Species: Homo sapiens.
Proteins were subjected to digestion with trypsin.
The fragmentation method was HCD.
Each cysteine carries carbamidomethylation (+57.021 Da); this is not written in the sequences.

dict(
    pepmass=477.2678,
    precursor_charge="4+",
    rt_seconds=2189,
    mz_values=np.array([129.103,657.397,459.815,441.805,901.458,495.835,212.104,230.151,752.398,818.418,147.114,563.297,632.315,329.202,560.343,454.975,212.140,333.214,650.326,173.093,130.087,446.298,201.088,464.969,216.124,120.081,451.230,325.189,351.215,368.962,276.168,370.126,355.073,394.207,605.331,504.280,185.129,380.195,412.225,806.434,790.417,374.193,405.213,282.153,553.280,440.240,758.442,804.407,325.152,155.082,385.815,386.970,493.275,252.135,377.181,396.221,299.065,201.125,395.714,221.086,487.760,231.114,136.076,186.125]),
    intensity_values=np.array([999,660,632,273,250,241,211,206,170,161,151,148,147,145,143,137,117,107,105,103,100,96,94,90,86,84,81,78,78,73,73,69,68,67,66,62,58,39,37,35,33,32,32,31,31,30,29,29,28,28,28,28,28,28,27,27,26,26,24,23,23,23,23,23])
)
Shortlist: {"TKPPRPDSPATTPNISVK": "99%"}
PTMs: none
Formula: C83H140N24O27
Theoretical neutral mass: 1905.0320 Da
Precursor error: +5.3 ppm
Neutral mass: 1905.042 Da
Residues the ladder does not order: T1-K2, P3-S8, P9-T11, S16-V17
Peak assignments:
129.10,y1-H2O
657.40,y6
230.15,b2
147.11,y1
563.30,int PPRPD
329.20,y6 2+
560.34,y5
212.14,b2-H2O
333.21,y3
650.33,int PPRPDS
130.09,y1-NH3
446.30,y4
325.19,int PNI
351.22,int PPR
440.24,b8 2+
758.44,y7